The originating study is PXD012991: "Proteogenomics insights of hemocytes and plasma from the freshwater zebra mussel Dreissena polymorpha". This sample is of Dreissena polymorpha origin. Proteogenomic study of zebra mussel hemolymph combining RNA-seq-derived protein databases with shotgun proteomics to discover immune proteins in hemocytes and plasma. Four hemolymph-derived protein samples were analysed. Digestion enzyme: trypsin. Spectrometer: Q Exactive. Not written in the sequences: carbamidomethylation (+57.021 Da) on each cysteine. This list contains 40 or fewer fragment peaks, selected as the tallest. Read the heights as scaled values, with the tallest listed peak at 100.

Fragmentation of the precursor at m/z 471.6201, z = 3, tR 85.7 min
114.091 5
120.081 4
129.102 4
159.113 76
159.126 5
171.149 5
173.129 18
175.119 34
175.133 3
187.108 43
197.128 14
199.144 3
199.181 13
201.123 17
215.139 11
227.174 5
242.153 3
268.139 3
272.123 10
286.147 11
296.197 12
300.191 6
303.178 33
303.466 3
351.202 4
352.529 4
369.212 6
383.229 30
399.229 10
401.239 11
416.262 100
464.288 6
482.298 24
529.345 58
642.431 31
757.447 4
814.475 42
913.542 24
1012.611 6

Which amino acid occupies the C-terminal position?
R (arginine).

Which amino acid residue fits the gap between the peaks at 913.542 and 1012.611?
The separation is 99.069, consistent with valine (V) at residue mass 99.068.

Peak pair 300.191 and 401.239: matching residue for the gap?
The residue mass of threonine (T) is 101.048, which matches the gap of 101.048.

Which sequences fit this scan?
SVITVVGDLLLQR, 99%

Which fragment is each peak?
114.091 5 ?
120.081 4 ?
129.102 4 ?
159.113 76 a2
159.126 5 ?
171.149 5 internal-VV-CO
173.129 18 internal-TV-CO
175.119 34 y1
175.133 3 ?
187.108 43 b2
197.128 14 internal-IT-H2O
199.144 3 internal-VV
199.181 13 internal-LL-CO
201.123 17 internal-TV
215.139 11 internal-IT
227.174 5 internal-LL
242.153 3 ?
268.139 3 ?
272.123 10 internal-VGD
286.147 11 y2-NH3
296.197 12 ?
300.191 6 b3
303.178 33 y2
303.466 3 ?
351.202 4 ?
352.529 4 ?
369.212 6 ?
383.229 30 b4-H2O
399.229 10 ?
401.239 11 b4
416.262 100 y3
464.288 6 ?
482.298 24 b5-H2O
529.345 58 y4
642.431 31 y5
757.447 4 ?
814.475 42 y7
913.542 24 y8
1012.611 6 y9

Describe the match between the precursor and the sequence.
Error -1.0 ppm vs. calculated m/z 471.6206.

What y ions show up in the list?
y1, y2, y3, y4, y5, y7, y8 and y9.

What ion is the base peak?
The peak at m/z 416.262 is the ion y3, which here means the last 3 residues (LQR), charge 1+.